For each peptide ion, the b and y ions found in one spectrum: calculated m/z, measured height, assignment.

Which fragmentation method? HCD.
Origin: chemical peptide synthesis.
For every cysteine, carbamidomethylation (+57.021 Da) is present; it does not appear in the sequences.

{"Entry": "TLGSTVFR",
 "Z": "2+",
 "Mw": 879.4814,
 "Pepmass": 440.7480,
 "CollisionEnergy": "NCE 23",
 "mz_values": [215.139,272.160,322.187,359.193,390.224,421.256,522.303,609.336,666.357,779.441],
 "intensity_values": [22.0,2.0,1.0,1.0,2.0,1.0,4.0,6.0,100.0,2.0],
 "assignment": ["b2","b3","y2","b4","y7(2+)","y3","y4","y5","y6","y7"]}

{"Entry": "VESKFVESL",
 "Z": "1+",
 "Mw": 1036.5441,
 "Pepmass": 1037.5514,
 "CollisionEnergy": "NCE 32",
 "mz_values": [229.118,316.150,444.245,591.314,690.382,722.408,809.440,819.425],
 "intensity_values": [35.0,12.0,25.0,100.0,39.0,8.0,9.0,13.0],
 "assignment": ["b2","b3","b4","b5","b6","y6","y7","b7"]}

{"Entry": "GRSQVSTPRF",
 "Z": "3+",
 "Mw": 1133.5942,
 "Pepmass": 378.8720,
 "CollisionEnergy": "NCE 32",
 "mz_values": [166.086,210.124,214.130,215.114,301.162,308.164,322.187,419.240,429.220,485.265,520.288,528.289,607.320,615.321,706.388],
 "intensity_values": [3.0,5.0,12.0,2.0,19.0,2.0,6.0,59.0,100.0,1.0,23.0,12.0,54.0,3.0,3.0],
 "assignment": ["y1","y3(2+)","b2","b4(2+)","b3","b6(2+)","y2","y3","b4","b9(2+)","y4","b5","y5","b6","y6"]}

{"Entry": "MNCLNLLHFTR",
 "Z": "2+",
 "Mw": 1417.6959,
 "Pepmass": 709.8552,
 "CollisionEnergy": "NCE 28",
 "mz_values": [175.119,246.091,276.167,406.121,423.235,560.294,587.313,644.335,673.378,746.332,786.462,900.505,996.475,1013.589,1173.620],
 "intensity_values": [36.0,32.0,25.0,58.0,47.0,100.0,43.0,68.0,73.0,11.0,43.0,92.0,24.0,58.0,44.0],
 "assignment": ["y1","b2","y2","b3","y3","y4","y9(2+)","y10(2+)","y5","b6","y6","y7","b8","y8","y9"]}

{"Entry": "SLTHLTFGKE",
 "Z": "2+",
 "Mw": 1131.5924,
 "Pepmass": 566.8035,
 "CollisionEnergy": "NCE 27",
 "mz_values": [148.060,201.123,276.155,302.171,333.177,416.222,439.230,466.745,480.245,493.277,523.287,552.314,581.293,653.362,694.377,800.430,831.436,857.452,932.484,985.547],
 "intensity_values": [93.0,64.0,24.0,16.0,29.0,43.0,39.0,100.0,26.0,21.0,21.0,34.0,55.0,51.0,47.0,32.0,55.0,87.0,74.0,16.0],
 "assignment": ["y1","b2","y2","b3","y3","y7(2+)","b4","y8(2+)","y4","b9(2+)","y9(2+)","b5","y5","b6","y6","b7","y7","b8","y8","b9"]}

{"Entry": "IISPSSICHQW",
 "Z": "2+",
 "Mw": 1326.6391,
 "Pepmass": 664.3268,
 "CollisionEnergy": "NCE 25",
 "mz_values": [205.097,227.175,314.207,333.156,459.200,470.215,507.727,551.243,562.282,607.785,630.245,743.329,830.361,917.393,1014.446,1101.478,1214.562],
 "intensity_values": [2.0,50.0,29.0,3.0,2.0,5.0,64.0,100.0,2.0,4.0,10.0,4.0,7.0,10.0,49.0,87.0,4.0],
 "assignment": ["y1","b2","b3","y2","y7(2+)","y3","y8(2+)","y9(2+)","b10(2+)","y10(2+)","y4","y5","y6","y7","y8","y9","y10"]}

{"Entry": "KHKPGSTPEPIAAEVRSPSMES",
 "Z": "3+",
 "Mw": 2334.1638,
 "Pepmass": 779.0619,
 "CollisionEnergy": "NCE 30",
 "mz_values": [106.050,235.092,266.161,368.709,394.256,417.235,481.756,530.283,586.825,622.343,657.862,687.340,722.383,736.410,793.351,892.419,962.505,985.526,1021.462,1051.047,1092.499,1115.568,1163.536,1373.673],
 "intensity_values": [23.1,15.4,61.5,15.4,23.1,15.4,76.9,61.5,61.5,53.8,30.8,53.8,23.1,30.8,23.1,69.2,69.2,23.1,53.8,30.8,76.9,15.4,100.0,15.4],
 "assignment": ["y1","y2","b2","b7(2+)","b3","b8(2+)","b9(2+)","b10(2+)","b11(2+)","b12(2+)","b13(2+)","y13(2+)","b14(2+)","b7","y7","y8","b9","b19(2+)","y9","b20(2+)","y10","b21(2+)","y11","y13"]}

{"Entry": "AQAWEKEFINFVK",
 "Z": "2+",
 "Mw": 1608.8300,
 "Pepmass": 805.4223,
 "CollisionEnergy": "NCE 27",
 "mz_values": [147.113,200.103,246.181,271.140,393.250,457.219,507.293,586.262,609.301,620.377,670.356,682.835,705.874,714.357,767.445,769.904,843.400,896.488,990.468,1024.583,1103.552,1153.625,1217.595,1339.704,1364.663,1410.742],
 "intensity_values": [31.0,67.0,28.0,56.0,21.0,18.0,27.0,26.0,30.0,11.0,52.0,26.0,100.0,4.0,20.0,16.0,12.0,41.0,12.0,46.0,18.0,45.0,18.0,29.0,15.0,34.0],
 "assignment": ["y1","b2","y2","b3","y3","b4","y4","b5","b10(2+)","y5","y10(2+)","b11(2+)","y11(2+)","b6","y6","y12(2+)","b7","y7","b8","y8","b9","y9","b10","y10","b11","y11"]}

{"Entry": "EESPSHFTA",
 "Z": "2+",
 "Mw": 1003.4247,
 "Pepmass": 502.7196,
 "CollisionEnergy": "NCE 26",
 "mz_values": [191.103,259.092,330.161,338.171,346.124,373.677,407.672,475.230,562.262,659.315,667.268,746.347,814.337,875.389,915.384],
 "intensity_values": [28.0,39.0,93.0,4.0,5.0,45.0,1.0,13.0,21.0,95.0,3.0,100.0,5.0,4.0,3.0],
 "assignment": ["y2","b2","y6(2+)","y3","b3","y7(2+)","b7(2+)","y4","y5","y6","b6","y7","b7","y8","b8"]}